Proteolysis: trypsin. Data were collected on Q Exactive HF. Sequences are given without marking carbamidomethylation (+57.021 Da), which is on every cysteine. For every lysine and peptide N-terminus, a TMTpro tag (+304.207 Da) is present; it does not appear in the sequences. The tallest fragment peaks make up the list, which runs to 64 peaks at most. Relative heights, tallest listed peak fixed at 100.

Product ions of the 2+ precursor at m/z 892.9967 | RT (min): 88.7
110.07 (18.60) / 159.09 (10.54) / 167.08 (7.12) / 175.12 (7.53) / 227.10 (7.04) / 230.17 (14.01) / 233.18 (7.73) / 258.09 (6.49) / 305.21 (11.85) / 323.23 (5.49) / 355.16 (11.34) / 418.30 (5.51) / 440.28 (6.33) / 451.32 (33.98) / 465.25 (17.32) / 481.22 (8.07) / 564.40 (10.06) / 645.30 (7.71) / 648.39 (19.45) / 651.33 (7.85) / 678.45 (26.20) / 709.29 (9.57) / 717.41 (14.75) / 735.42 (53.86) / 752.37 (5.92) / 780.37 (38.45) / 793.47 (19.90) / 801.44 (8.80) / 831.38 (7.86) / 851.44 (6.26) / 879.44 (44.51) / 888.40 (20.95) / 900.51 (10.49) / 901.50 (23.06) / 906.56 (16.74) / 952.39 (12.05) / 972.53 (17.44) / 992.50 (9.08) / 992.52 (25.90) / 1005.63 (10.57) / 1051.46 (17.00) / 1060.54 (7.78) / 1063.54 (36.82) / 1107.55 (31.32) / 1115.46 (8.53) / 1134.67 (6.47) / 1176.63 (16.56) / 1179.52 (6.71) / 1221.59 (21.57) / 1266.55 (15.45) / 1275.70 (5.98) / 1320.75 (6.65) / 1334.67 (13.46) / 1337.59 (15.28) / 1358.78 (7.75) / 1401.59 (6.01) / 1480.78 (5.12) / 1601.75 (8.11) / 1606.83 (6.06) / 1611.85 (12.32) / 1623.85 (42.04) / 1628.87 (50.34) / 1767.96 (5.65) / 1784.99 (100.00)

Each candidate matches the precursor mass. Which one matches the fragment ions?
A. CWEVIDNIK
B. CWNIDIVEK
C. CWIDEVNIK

The answer is A.

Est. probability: 0.99
Peaks accounted for: immonium W (159.09) | tag ion (305.21) | y1 (451.32) | b1 (465.25) | y2 (564.40) | b2 (651.33) | y3 (678.45) | a3 (752.37) | b3 (780.37) | y4 (793.47) | a4 (851.44) | b4 (879.44) | y5 (906.56) | b5 (992.52) | y6 (1005.63) | b6 (1107.55) | y7 (1134.67) | b7 (1221.59) | y8 (1320.75) | b8 (1334.67) | parent (1784.99)